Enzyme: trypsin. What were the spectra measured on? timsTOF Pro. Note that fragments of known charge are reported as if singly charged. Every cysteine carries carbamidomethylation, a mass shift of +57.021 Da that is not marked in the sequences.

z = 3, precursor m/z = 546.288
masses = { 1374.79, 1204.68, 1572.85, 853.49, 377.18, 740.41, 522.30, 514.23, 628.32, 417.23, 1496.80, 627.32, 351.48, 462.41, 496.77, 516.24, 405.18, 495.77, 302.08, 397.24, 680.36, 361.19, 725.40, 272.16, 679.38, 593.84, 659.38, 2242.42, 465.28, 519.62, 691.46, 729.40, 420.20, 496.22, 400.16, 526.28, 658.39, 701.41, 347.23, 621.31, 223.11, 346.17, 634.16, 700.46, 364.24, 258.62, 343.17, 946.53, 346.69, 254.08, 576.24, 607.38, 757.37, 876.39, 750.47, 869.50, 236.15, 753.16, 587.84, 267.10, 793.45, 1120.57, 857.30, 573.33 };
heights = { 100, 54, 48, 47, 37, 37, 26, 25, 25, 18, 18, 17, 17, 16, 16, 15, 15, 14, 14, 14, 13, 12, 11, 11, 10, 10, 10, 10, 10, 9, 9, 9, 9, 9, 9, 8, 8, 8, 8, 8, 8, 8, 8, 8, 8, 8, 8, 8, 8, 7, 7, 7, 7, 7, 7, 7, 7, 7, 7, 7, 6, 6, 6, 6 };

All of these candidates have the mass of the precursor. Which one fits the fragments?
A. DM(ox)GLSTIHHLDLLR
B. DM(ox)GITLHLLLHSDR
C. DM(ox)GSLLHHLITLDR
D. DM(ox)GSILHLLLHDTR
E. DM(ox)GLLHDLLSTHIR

B (DM(ox)GITLHLLLHSDR).

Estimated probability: 0.99
Fragment assignments:
  1374.79 y12
  1204.68 y10
  853.49 y7
  377.18 y3
  740.41 y6
  514.23 y4
  627.32 y5
  496.77 b9-H2O 2+
  495.77 y8 2+
  302.08 b3-H2O
  272.16 internal GIT
  679.38 y12-NH3 2+
  593.84 y10-H2O 2+
  659.38 y11 2+
  465.28 internal ITLH
  496.22 y4-H2O
  946.53 b9-CH4SO